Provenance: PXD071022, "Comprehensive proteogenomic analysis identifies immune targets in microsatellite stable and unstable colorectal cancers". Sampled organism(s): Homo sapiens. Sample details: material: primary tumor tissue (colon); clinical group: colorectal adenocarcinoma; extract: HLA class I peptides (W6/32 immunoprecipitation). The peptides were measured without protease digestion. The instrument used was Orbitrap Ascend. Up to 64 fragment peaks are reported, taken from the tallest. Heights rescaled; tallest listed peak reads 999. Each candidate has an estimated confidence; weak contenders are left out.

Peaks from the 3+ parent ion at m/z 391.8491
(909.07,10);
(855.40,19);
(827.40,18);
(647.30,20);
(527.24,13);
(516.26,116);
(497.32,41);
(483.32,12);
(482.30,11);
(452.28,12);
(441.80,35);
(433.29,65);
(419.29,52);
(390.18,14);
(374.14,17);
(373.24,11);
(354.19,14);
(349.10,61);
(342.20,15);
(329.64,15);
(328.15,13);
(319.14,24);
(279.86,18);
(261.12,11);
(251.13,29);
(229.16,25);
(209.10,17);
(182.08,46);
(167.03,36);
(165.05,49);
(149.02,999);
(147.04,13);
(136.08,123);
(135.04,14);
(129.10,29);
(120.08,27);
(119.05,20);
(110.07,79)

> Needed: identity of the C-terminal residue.
Tyrosine, symbol Y.

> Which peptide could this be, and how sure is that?
RMIDMHAHY - 99%

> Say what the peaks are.
| m/z | ion |
|---|---|
| 182.08 | y1 |
| 319.14 | y2 |
| 390.18 | y3 |
| 527.24 | y4 |
| 329.64 | y5^2 |
| 516.26 | b4 |
| 647.30 | b5 |
| 855.40 | b7 |
| 373.24 | a3 |
| 827.40 | a7 |
| 110.07 | immonium H |
| 136.08 | immonium Y |